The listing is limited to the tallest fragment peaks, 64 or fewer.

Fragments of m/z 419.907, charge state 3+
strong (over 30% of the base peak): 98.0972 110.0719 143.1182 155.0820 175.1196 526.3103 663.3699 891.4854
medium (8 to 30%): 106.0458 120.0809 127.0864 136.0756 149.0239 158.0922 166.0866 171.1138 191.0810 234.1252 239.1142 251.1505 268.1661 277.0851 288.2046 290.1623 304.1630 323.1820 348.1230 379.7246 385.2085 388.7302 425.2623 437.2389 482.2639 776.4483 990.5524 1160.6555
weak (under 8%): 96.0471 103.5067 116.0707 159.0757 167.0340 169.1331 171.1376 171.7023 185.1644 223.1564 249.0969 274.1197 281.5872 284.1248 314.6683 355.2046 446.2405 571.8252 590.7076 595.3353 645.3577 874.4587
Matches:
1. PGLVDLHTHLR - 0.99
Matched intensity: 70%; Backbone bonds with an ion: 10 of 10; From protein: Dihydroorotase (pyrC, A0ABY3ZA97); Termini: one end was not made by the enzyme; Residues whose order the peaks leave open: none
Peak annotations: 110.0719: Imm-H | 127.0864: a2 | 143.1182: internal GL-CO | 155.0820: b2 | 158.0922: y1-NH3 | 171.1138: internal GL | 175.1196: y1 | 223.1564: internal LH-CO | 239.1142: internal HT | 251.1505: internal LH | 268.1661: b3 | 288.2046: y2 | 323.1820: y5-H2O 2+ | 379.7246: y6-H2O 2+ | 385.2085: internal GLVD | 388.7302: y6 2+ | 425.2623: y3 | 437.2389: y7-H2O 2+ | 446.2405: y7 2+ | 482.2639: b5 | 526.3103: y4 | 571.8252: y10-H2O 2+ | 645.3577: y5-H2O | 663.3699: y5 | 776.4483: y6 | 874.4587: y7-NH3 | 891.4854: y7 | 990.5524: y8 | 1160.6555: y10

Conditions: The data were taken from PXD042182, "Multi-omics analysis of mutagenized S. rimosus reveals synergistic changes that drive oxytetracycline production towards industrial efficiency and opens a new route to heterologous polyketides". The sample derives from Streptomyces rimosus subsp. rimosus. Sample conditions: material: cells. The protease here was trypsin. Instrument used: Q Exactive HF. Fragments with a clear isotope pattern were recalculated as singly charged ions.